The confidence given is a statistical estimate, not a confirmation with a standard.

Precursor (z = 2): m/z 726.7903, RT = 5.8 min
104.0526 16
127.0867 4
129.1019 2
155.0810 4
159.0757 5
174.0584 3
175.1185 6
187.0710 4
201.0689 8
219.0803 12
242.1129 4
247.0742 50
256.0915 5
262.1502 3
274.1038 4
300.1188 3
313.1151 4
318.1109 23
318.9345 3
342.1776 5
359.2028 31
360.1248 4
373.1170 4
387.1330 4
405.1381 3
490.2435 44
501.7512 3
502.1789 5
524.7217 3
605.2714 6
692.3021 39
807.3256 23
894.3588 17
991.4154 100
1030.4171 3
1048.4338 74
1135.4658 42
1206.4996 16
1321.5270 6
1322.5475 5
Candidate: MDASGPSDSDMPSR (confident, 99%)
PTMs: none
Molecular formula: C55H89N17O25S2
Error: +0.2 ppm
Bonds covered: 13 of 13
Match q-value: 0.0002
Precursor neutral mass: 1451.566 Da
Annotated peaks:
175.1185  y1+
262.1502  y2+
359.2028  y3+
490.2435  y4+
605.2714  y5+
692.3021  y6+
807.3256  y7+
894.3588  y8+
991.4154  y9+
1048.4338  y10+
524.7217  y10++
1135.4658  y11+
1206.4996  y12+
1321.5270  y13+
247.0742  b2+
318.1109  b3+
405.1381  b4+
342.1776  y3-NH3+
1030.4171  y10-H2O+
387.1330  b4-H2O+
219.0803  a2+
127.0867  internal GP-CO
155.0810  internal GP
159.0757  internal AS
187.0710  internal DA
242.1129  internal SGP
256.0915  internal DAS-H2O
274.1038  internal DAS
300.1188  internal PSD
502.1789  internal PSDSD
104.0526  immonium M

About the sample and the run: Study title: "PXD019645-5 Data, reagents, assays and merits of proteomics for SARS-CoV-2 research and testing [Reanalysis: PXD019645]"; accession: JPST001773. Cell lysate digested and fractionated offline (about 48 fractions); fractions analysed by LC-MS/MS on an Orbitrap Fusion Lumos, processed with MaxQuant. Proteolysis: trypsin. These spectra were measured on Orbitrap Fusion Lumos.